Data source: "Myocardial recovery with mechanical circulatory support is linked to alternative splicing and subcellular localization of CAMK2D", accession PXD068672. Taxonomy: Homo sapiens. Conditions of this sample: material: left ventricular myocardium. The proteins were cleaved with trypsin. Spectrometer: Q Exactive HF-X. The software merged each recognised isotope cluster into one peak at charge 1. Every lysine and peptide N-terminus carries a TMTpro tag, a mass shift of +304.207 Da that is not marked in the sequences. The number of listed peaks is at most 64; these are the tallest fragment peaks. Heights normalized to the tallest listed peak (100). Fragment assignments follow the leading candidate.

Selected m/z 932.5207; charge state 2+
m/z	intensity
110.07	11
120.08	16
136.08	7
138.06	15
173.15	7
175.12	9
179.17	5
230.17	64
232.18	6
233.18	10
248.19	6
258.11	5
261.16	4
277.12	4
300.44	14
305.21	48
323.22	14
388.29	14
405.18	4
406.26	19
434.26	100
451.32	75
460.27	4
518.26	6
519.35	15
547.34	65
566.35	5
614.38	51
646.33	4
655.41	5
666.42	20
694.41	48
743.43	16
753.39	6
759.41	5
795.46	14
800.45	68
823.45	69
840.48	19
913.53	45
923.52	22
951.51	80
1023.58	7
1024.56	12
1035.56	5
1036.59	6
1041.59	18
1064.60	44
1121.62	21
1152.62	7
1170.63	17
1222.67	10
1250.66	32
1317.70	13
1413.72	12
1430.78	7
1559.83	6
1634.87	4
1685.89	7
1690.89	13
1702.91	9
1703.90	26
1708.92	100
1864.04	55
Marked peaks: 451.32 [y1 +K], 614.38 [y2 +Y], 743.43 [y3 +E], 800.45 [y4 +G], 913.53 [y5 +L], 1041.59 [y6 +Q], 1170.63 [y7 +E], 1317.70 [y8 +F], 1430.78 [y9 +L], 434.26 [b1 +E], 547.34 [b2 +L], 694.41 [b3 +F], 823.45 [b4 +E], 951.51 [b5 +Q], 1064.60 [b6 +L], 1121.62 [b7 +G], 1250.66 [b8 +E], 1413.72 [b9 +Y], 1023.58 [y6-H2O], 1024.56 [y6-NH3], 1152.62 [y7-H2O], 406.26 [a1], 519.35 [a2], 666.42 [a3], 795.46 [a4], 1222.67 [a8], 923.52 [precursor-H2O 2+], 1864.04 [precursor], 258.11 [internal EQ], 261.16 [internal LF], 277.12 [internal FE], 405.18 [internal FEQ], 518.26 [internal LFEQ], 120.08 [imm. F], 136.08 [imm. Y], 305.21 [tag ion]
Potential peptides:
- ELFEQLGEYK: very high
Modified residues: only the fixed ones
Elemental formula: C74[13C]14H136N14[15N]4O25
Matched intensity: 73%
From protein: Albumin (ALB, P02768)
Residues: 417-426
Species: Homo sapiens
Neutral mass: 1863.027 Da